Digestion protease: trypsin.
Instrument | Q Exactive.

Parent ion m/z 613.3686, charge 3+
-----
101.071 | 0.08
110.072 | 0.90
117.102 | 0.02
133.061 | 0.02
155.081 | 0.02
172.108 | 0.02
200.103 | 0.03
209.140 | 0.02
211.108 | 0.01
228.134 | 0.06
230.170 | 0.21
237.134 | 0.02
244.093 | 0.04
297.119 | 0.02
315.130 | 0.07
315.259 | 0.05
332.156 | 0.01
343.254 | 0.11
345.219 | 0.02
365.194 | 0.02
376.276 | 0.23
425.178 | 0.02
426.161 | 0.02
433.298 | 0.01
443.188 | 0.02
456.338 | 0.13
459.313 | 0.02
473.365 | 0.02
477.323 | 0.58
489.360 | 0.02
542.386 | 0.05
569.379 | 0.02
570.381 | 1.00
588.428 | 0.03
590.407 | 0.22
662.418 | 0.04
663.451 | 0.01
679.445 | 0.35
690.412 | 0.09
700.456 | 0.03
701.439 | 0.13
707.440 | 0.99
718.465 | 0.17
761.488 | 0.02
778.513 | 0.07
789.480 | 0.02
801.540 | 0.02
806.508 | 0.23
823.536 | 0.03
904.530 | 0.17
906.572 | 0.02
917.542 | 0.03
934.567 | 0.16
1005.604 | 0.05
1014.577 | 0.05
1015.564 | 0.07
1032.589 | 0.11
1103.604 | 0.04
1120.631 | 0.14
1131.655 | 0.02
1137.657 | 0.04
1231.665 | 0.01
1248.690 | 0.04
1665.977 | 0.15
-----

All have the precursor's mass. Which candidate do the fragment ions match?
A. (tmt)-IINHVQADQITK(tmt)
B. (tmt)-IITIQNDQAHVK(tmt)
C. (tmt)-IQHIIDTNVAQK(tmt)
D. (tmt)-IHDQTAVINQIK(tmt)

Option: A; peptide: (tmt)-IINHVQADQITK(tmt). For the b and y ions, the match counts are 16 for A, 3 for B, 2 for C and 3 for D.

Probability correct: 99%
Peaks accounted for:
y1	376.276
y2	477.323
y3	590.407
y4	718.465
y6	904.530
y7	1032.589
y8	1131.655
b1	343.254
b2	456.338
b3	570.381
b4	707.440
b5	806.508
b6	934.567
b7	1005.604
b8	1120.631
b9	1248.690
y2-H2O	459.313
y4-H2O	700.456
y4-NH3	701.439
y7-H2O	1014.577
y7-NH3	1015.564
b4-NH3	690.412
b4-H2O++	345.219
b5-NH3	789.480
b6-NH3	917.542
b8-NH3	1103.604
b9-NH3	1231.665
a1	315.259
a3	542.386
a4	679.445
a5	778.513
a6	906.572
QA-CO internal	172.108
QA internal	200.103
HV-CO internal	209.140
IN internal	228.134
HV internal	237.134
DQ internal	244.093
QAD internal	315.130
INH internal	365.194
QADQ internal	443.188
Q immonium	101.071
H immonium	110.072
whole tag	230.170